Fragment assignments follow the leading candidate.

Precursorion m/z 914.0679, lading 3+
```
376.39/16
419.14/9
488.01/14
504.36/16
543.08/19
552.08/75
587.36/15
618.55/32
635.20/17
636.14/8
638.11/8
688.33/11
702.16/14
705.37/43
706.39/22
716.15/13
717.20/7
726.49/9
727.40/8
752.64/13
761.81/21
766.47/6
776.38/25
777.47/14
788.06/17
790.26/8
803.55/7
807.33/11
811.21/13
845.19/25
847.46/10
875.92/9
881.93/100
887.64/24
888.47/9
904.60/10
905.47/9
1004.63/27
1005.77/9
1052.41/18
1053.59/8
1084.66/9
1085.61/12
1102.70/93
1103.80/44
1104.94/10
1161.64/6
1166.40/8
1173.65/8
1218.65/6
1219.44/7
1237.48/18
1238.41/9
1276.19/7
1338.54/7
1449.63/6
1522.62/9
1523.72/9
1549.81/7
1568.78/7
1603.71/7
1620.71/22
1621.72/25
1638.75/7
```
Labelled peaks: y1 at 376.39, y2 at 504.36, y3 at 618.55, y4 at 705.37, y6 at 847.46, y7 at 904.60, y9 at 1102.70, y9 2+ at 552.08, y10 at 1173.65, y10 2+ at 587.36, y11 2+ at 638.11, y12 2+ at 702.16, y13 2+ at 752.64, y14 2+ at 788.06, y15 2+ at 845.19, y18 2+ at 1004.63, y20 2+ at 1161.64, y22 2+ at 1276.19, b3 at 419.14, b6 at 790.26, b8 at 1052.41, b9 at 1166.40, b10 at 1237.48, b11 at 1338.54, b14 at 1638.75, y7-NH3 at 887.64, y9-H2O at 1084.66, y9-NH3 at 1085.61, b5-H3PO4 at 635.20, b5-NH3 at 716.15, b7-H3PO4 at 807.33, b10-H2O at 1219.44, b12-NH3 at 1449.63, b5-H3PO4 iso1 at 636.14, y4 iso1 at 706.39, b5-NH3 iso1 at 717.20, y7-NH3 iso1 at 888.47, b8 iso1 at 1053.59, y9 iso1 at 1103.80, b10 iso1 at 1238.41
Best candidate: [+42.0106]-M[+15.9949]NDS[+79.9663]FGDFNATQTAPTGAASNQK[+229.1629], 0.99
Modifications: acetylation on the N-terminus, oxidation on M1, phosphorylation on S4 and a TMT 6/10/11-plex tag on K23; Mass error: +4.8 ppm; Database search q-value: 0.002; Neutral mass: 2739.182 Da

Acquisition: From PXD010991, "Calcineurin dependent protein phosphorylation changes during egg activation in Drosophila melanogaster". Derived from Drosophila melanogaster. The sample: material: mature oocytes and activated unfertilized eggs (mixed in TMT set); extract: global proteome (high-pH reversed-phase fractions combined); mixed conditions: control and calcineurin-perturbed germline, oocyte and activated egg. The proteins had been digested by trypsin. Instrument: Orbitrap Fusion. Fragments were measured at unit resolution, so match them within 0.5 m/z.